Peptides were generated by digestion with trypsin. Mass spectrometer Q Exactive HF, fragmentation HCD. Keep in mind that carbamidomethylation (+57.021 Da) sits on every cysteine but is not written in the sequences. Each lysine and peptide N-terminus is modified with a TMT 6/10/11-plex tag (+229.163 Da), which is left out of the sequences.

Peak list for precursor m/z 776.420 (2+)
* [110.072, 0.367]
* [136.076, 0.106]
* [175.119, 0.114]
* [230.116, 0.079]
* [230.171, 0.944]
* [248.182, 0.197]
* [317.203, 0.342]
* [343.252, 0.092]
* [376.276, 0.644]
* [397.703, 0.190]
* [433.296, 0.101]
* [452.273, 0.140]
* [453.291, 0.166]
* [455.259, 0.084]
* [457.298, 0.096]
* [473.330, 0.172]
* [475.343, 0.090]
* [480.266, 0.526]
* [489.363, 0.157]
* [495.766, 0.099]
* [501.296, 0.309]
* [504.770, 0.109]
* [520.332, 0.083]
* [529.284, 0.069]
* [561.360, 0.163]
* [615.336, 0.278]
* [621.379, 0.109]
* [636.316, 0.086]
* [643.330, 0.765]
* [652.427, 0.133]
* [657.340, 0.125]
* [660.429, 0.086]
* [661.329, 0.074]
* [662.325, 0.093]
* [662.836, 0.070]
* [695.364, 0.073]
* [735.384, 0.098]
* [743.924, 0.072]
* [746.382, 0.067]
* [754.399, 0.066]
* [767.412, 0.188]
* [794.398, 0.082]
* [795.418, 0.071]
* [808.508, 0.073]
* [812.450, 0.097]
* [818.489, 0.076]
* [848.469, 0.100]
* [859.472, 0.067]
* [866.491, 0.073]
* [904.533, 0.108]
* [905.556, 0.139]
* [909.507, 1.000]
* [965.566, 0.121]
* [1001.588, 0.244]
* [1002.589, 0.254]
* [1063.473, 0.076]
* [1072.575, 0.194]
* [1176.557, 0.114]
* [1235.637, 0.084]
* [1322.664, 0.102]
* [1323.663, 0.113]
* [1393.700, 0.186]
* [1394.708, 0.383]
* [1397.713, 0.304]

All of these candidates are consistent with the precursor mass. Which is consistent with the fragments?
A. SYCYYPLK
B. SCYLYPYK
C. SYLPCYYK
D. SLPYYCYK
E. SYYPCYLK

Candidate E. Matches among the b and y ions: 8 for A, 4 for B, 6 for C, 4 for D and 13 for E.

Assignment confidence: 0.99
Fragment ions:
136.076	immonium Y
230.171	intact tag
317.203	b1
376.276	y1
452.273	a2
455.259	y5 2+
480.266	b2
489.363	y2
615.336	a3
643.330	b3
652.427	y3
767.412	parent-H2O 2+
795.418	y4-NH3
812.450	y4
909.507	y5
1063.473	b6
1072.575	y6
1176.557	b7
1235.637	y7